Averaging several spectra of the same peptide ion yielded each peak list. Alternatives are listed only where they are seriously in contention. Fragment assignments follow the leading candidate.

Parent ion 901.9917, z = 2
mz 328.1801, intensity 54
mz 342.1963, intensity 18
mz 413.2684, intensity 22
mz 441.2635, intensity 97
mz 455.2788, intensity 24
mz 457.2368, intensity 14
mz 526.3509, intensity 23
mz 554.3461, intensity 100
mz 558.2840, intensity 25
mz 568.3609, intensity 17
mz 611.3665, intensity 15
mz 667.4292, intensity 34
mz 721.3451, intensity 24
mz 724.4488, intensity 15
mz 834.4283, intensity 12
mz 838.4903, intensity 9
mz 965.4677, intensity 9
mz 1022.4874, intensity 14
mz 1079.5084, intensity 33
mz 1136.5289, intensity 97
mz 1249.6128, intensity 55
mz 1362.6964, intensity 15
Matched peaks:
mz,ion
554.3461,b5
441.2635,b4
1136.5289,y10
1249.6128,y11
328.1801,b3
667.4292,b6
1079.5084,y9
558.2840,y4
455.2788,DILI internal
721.3451,y5
526.3509,a5
413.2684,a4
342.1963,DIL internal
724.4488,b7
1362.6964,y12
1022.4874,y8
457.2368,y3
834.4283,y6
838.4903,b9
965.4677,y7
Peptide candidates:
1. VDILILGGGMIYTFYK: 99%
Elemental formula: C87H135N17O22S; Calculated monoisotopic mass: 1801.9688 Da; Intensity explained: 96%; Bonds covered: 11 of 15

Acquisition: The sample derives from Zea mays. Dissociation method: CID.